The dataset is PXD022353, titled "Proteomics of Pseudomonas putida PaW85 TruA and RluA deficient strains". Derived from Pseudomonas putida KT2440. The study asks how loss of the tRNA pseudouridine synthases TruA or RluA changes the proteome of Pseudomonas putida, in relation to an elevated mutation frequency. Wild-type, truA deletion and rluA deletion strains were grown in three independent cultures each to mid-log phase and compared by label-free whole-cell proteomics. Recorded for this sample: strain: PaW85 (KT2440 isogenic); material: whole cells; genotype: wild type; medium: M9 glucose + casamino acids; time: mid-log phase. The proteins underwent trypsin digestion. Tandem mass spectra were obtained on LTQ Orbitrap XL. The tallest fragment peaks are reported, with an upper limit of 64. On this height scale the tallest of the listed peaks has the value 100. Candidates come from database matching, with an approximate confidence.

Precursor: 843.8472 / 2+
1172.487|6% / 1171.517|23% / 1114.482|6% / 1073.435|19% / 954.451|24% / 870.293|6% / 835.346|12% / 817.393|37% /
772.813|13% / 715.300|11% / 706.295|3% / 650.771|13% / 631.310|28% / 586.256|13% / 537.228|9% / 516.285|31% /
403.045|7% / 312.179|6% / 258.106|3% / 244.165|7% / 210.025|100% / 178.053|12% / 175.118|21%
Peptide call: AADEEGC(cam)HWDNGAVR
How sure: 0.99
PTMs: carbamidomethylation on C7 | Calculated monoisotopic mass: 1685.6852 Da | Mass error: -3.2 ppm | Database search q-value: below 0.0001 | Source protein: 3-methylmercaptopropionyl-CoA dehydrogenase (PP_0370, Q88QW4) | Protein positions: 61-75 | Species: Pseudomonas putida | Observed mass: 1685.680 Da | Residues the ladder does not order: N11-V14
Peak assignments: 817.39 -> y7, 516.29 -> y5, 631.31 -> y6, 954.45 -> y8, 1171.52 -> y10, 175.12 -> y1, 650.77 -> y11^2+, 586.26 -> y10^2+, 772.81 -> y13^2+, 835.35 -> prec-NH3^2+, 715.30 -> y12^2+, 870.29 -> b8, 1114.48 -> y9, 706.30 -> y12-H2O^2+, 258.11 -> b3